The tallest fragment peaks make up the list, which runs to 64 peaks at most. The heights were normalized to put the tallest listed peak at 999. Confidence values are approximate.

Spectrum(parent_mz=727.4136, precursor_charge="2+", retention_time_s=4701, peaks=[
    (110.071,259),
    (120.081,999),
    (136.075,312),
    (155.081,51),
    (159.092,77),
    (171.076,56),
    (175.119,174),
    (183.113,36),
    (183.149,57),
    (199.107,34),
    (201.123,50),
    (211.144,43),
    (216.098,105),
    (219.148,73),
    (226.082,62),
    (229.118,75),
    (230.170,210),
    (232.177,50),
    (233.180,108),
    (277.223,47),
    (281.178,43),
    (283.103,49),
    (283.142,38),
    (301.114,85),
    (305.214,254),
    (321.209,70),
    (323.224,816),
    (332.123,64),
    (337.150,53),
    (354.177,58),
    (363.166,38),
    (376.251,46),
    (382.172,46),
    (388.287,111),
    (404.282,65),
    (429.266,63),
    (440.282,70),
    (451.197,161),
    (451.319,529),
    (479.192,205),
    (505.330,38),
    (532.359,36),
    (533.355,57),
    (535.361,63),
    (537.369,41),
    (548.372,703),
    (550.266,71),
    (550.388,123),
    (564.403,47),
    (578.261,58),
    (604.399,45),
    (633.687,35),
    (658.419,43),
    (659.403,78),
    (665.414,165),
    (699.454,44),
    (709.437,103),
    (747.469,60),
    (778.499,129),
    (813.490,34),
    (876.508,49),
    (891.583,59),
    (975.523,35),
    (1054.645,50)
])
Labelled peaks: 451.32: y1; 550.39: y2; 665.41: y3; 778.50: y4; 891.58: y5; 1054.65: y6; 301.11: b3; 226.08: b2-18; 283.10: b3-18; 382.17: b4-18; 216.10: a2; 136.08: immonium Y; 305.21: cleaved tag
Possible peptides:
- ENGVYLIDVK(tmtpro) (confidence 99%)
Mass error: -1.5 ppm | Explained intensity: 25% | Cleavages seen: 7 of 9 | Stretches of unproven order: E1-G3

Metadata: The biological material was derived from Homo sapiens. The proteins were cleaved with trypsin. Mass spectrometer Orbitrap Exploris 480, fragmentation HCD.